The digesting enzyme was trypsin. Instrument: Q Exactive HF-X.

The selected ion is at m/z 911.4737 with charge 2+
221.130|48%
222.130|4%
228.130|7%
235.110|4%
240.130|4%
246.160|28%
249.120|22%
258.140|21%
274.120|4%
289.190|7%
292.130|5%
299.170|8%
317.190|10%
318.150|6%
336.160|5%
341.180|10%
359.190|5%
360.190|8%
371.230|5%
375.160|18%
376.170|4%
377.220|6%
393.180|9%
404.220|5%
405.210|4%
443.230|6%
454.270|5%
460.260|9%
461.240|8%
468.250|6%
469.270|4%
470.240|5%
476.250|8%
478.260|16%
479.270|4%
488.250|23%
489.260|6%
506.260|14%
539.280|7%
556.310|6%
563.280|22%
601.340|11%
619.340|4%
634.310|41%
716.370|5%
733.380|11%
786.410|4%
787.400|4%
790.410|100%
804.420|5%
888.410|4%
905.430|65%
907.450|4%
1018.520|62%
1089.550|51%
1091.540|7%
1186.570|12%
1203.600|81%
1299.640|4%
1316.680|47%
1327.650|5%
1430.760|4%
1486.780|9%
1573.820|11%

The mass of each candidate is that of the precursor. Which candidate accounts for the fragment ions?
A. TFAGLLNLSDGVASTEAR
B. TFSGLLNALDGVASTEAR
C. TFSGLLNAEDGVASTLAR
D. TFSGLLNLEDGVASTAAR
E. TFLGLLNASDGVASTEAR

B - TFSGLLNALDGVASTEAR. Matched b and y ions: 11 for A, 20 for B, 15 for C, 14 for D and 11 for E.

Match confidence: 99%
Identified fragments:
  221.130 a2
  246.160 y2
  249.120 b2
  274.120 internal-FSG-H2O
  292.130 internal-FSG
  299.170 internal-LNA
  318.150 b3-H2O
  336.160 b3
  359.190 internal-VAST
  371.230 internal-SGLL
  375.160 b4-H2O
  393.180 b4
  405.210 internal-FSGL
  476.250 y4
  488.250 b5-H2O
  506.260 b5
  563.280 y5
  601.340 b6-H2O
  619.340 b6
  634.310 y6
  716.370 b7-NH3
  733.380 b7
  786.410 b8-H2O
  787.400 y16^2+
  790.410 y8
  804.420 b8
  888.410 y9-NH3
  905.430 y9
  1018.520 y10
  1089.550 b11
  1186.570 y12-NH3
  1203.600 y12
  1299.640 y13-NH3
  1316.680 y13
  1486.780 y15
  1573.820 y16